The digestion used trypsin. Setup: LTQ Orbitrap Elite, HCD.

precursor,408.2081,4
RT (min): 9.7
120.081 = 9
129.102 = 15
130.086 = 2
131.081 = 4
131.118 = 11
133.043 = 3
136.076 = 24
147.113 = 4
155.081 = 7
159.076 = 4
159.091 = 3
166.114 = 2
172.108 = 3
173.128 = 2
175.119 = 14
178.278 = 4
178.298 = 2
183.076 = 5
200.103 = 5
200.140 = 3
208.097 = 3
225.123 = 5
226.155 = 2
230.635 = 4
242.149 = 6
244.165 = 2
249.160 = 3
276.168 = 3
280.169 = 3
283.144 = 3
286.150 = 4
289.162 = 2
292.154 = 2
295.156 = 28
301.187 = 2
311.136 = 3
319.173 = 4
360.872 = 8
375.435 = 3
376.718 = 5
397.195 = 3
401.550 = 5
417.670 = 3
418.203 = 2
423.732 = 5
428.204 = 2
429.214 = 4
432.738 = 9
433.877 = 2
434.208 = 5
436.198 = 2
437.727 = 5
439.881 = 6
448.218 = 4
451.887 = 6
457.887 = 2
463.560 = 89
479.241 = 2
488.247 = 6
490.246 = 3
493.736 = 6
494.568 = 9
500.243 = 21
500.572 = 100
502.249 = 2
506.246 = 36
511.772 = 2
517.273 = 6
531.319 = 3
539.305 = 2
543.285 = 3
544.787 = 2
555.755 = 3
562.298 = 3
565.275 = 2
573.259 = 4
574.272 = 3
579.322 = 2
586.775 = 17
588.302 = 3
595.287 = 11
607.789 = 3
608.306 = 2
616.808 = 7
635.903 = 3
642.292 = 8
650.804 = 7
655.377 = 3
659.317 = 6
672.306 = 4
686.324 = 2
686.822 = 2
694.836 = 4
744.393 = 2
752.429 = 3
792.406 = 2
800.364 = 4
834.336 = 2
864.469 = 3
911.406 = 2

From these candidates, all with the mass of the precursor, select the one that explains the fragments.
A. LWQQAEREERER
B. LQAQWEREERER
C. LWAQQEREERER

Option B. Matched b and y ions by option: 7 for A, 14 for B and 7 for C.

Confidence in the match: 0.99
What each peak is: [(175.119, "y1 +R"), (230.635, "y3^2 +RE"), (295.156, "y4^2 +E"), (437.727, "y6^2 +RE"), (292.154, "y6^3"), (502.249, "y7^2 +E"), (595.287, "y8^2 +W"), (397.195, "y8^3"), (659.317, "y9^2 +Q"), (439.881, "y9^3"), (694.836, "y10^2 +A"), (463.560, "y10^3"), (506.246, "y11^3 +Q"), (242.149, "b2 +LQ"), (286.150, "y2-H2O"), (429.214, "y6-NH3^2"), (493.736, "y7-NH3^2"), (586.775, "y8-NH3^2"), (650.804, "y9-NH3^2"), (686.324, "y10-NH3^2"), (225.123, "b2-NH3"), (159.091, "W immonium"), (686.822, "y10-NH3^2 iso1")]